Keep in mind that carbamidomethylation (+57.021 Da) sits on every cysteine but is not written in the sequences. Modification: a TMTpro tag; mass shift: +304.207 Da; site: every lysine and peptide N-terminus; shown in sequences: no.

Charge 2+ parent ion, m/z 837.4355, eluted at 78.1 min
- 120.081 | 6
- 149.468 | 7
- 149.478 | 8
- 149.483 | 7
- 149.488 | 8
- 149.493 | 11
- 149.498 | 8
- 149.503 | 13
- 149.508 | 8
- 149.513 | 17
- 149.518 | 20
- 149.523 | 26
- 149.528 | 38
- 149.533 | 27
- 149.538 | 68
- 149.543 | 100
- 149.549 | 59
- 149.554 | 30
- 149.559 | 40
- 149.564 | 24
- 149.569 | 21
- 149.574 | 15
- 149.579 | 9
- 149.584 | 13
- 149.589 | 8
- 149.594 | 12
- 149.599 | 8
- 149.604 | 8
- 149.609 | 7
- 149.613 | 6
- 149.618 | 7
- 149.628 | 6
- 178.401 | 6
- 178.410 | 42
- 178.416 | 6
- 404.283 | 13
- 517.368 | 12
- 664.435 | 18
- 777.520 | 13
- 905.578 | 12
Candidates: {"VIFLQGGGCGQFS": "75%", "other": "25%"}
Measured neutral mass: 1672.856 Da
Identified fragments: 404.283 b1, 517.368 b2, 664.435 b3, 777.520 b4, 905.578 b5, 120.081 imm(F)

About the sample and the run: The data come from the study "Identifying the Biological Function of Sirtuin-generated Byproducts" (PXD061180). Sample from Homo sapiens. Sample conditions: strain: HCT116; material: cell lysate; extract: soluble fraction after 48-58 °C heat gradient; multiplexed treatments: water control, O-acetyl-ADP-ribose, ADP-ribose, nicotinamide, NAD, AMP (1 mM each). Peptides were generated by digestion with trypsin. Fragmentation: HCD; instrument: Orbitrap Fusion Lumos.